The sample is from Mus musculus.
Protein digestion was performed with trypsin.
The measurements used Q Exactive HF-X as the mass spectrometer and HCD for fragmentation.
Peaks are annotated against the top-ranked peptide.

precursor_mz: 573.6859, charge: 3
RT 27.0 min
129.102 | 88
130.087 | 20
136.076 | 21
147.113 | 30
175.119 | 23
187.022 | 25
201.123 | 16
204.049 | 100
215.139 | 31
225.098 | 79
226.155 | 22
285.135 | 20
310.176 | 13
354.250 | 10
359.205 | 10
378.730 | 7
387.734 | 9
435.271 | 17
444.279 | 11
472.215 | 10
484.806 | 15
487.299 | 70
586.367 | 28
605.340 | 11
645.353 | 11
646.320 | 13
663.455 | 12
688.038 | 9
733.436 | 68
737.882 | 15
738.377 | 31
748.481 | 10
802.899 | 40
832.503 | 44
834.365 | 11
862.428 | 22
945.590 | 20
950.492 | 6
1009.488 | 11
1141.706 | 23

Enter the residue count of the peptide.
15 amino acid residues.

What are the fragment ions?
129.102,y1-18
130.087,y1-17
147.113,y1
225.098,b2
226.155,internal PK
354.250,internal PKK
378.730,b7-18^2+
387.734,b7^2+
435.271,b8-18^2+
444.279,b8^2+
484.806,b9-18^2+
487.299,y4
586.367,y5
663.455,internal PKKPVI
733.436,y6
832.503,y7
945.590,y8
1141.706,y10

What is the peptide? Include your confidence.
HSPKKPVIVFVPSRK
Reliability: very high

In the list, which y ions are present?
y1, y4, y5, y6, y7, y8 and y10.

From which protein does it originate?
U5 small nuclear ribonucleoprotein 200 kDa helicase (Snrnp200, Q6P4T2), residues 1553 to 1567.